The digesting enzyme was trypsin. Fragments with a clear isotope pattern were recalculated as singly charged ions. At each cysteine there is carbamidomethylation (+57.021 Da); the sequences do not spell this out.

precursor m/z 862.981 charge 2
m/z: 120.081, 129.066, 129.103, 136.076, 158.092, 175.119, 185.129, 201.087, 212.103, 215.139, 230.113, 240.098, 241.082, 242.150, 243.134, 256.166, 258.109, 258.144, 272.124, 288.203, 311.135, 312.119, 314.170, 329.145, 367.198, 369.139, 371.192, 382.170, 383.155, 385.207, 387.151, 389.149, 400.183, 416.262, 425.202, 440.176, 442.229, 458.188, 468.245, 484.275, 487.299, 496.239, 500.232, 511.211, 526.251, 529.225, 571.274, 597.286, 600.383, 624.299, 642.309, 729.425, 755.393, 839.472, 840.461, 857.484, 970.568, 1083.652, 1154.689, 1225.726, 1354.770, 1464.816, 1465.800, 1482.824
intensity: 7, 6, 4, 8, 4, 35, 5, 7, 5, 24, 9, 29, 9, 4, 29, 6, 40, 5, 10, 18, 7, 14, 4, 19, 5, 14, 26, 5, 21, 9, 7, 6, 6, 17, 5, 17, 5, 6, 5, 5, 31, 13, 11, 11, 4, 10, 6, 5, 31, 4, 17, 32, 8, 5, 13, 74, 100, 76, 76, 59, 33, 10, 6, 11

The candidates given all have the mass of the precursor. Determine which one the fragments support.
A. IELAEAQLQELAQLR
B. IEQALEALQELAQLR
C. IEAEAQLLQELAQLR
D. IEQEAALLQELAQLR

D, i.e. IEQEAALLQELAQLR. Count the b and y ions that match: 11 for A, 14 for B, 14 for C and 19 for D.

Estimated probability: 0.99
Annotation: y1-NH3 (158.092), y1 (175.119), internal AL (185.129), internal EA (201.087), a2 (215.139), internal EQ-CO (230.113), internal EQ-H2O (240.098), internal LQ (242.150), b2 (243.134), internal AAL (256.166), internal EQ (258.109), internal EAA (272.124), y2 (288.203), internal QEA-H2O (311.135), internal ELA (314.170), internal QEA (329.145), internal EQE-H2O (369.139), b3 (371.192), internal EAAL (385.207), internal EQE (387.151), internal QEAA (400.183), y3 (416.262), internal QELA (442.229), internal EQEA (458.188), internal LLQE (484.275), y4 (487.299), b4 (500.232), b5 (571.274), y5 (600.383), b6-H2O (624.299), b6 (642.309), y6 (729.425), b7 (755.393), y7-H2O (839.472), y7-NH3 (840.461), y7 (857.484), y8 (970.568), y9 (1083.652), y10 (1154.689), y11 (1225.726), y12 (1354.770), y13-H2O (1464.816), y13-NH3 (1465.800), y13 (1482.824)